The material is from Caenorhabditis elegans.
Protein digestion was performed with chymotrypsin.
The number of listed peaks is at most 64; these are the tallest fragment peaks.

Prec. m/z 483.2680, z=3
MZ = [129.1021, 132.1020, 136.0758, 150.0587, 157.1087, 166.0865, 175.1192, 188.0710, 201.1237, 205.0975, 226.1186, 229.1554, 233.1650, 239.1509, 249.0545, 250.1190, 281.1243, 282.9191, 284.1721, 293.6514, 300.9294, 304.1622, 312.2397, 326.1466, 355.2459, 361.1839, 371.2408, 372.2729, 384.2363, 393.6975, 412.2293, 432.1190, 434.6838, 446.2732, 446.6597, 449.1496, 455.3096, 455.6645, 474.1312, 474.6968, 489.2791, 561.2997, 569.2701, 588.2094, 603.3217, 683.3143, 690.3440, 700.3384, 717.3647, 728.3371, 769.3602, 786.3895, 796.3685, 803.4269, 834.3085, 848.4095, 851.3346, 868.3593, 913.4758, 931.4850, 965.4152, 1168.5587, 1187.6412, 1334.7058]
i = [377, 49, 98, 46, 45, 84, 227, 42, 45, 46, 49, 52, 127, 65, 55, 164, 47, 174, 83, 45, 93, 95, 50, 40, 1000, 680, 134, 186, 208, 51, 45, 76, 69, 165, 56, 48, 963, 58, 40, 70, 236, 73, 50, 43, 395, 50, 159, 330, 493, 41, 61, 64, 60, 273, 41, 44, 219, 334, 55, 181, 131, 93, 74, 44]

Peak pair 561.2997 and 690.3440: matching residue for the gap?
Taking the difference yields 129.0443, in agreement with glutamate (E), residue mass 129.0426.

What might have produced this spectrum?
IFAGKQLEDGRTL
Confidence in the match: confident

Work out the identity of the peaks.
- 132.1020: y(1)
- 446.2732: y(4)
- 561.2997: y(5)
- 690.3440: y(6)
- 803.4269: y(7)
- 931.4850: y(8)
- 1187.6412: y(11)
- 1334.7058: y(12)
- 371.2408: y(3)-H2O
- 913.4758: y(8)-H2O
- 233.1650: a(2)

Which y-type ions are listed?
y1, y4, y5, y6, y7, y8, y11 and y12.

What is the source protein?
Ubiquitin-ribosomal protein eL40 fusion protein (ubq-2, P49632), residues 44 to 56 (other genes whose proteins hold it: 1).

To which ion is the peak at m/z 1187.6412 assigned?
The ion y(11) accounts for m/z 1187.6412: the last 11 residues (AGKQLEDGRTL), charge 1+.

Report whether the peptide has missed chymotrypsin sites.
n = 2; after F2 and L7.